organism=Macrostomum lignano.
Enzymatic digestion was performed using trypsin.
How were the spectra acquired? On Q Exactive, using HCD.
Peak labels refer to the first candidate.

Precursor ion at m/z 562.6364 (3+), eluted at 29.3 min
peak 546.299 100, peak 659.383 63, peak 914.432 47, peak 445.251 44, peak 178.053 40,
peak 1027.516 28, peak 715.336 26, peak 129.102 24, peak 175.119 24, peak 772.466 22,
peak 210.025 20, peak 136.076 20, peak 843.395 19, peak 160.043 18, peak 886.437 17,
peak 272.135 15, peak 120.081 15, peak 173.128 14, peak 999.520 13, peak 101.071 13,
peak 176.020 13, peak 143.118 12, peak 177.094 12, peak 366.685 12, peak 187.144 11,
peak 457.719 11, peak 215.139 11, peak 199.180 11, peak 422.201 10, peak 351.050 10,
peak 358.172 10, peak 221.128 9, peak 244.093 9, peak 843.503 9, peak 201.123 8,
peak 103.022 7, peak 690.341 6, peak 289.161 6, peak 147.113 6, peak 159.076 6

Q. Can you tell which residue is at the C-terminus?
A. Arginine, symbol R.

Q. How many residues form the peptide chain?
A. A total of 15 residues.

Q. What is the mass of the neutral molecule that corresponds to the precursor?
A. 1684.887 Da; that is (m/z − 1.00728) times 3.

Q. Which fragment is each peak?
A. 175.119 [y1 +R] | 289.161 [y2 +N] | 445.251 [y4 +GV] | 546.299 [y5 +T] | 659.383 [y6 +I] | 772.466 [y7 +L] | 843.503 [y8 +A] | 201.123 [b2 +SL] | 715.336 [b6] | 358.172 [b6^2] | 843.395 [b7 +Q] | 422.201 [b7^2] | 914.432 [b8 +A] | 457.719 [b8^2] | 1027.516 [b9 +L] | 272.135 [y2-NH3] | 173.128 [a2] | 886.437 [a8] | 999.520 [a9] | 159.076 [int TG] | 187.144 [int IT-CO] | 215.139 [int IT] | 244.093 [int DQ] | 101.071 [imm(Q)]

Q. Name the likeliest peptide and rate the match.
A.
1. SLRDQDQALITGVNR [very high]

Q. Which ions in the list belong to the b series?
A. b2, b6, b7, b8 and b9.

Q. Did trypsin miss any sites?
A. 1 left uncut: after R3.

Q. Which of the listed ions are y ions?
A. y1, y2, y4, y5, y6, y7 and y8.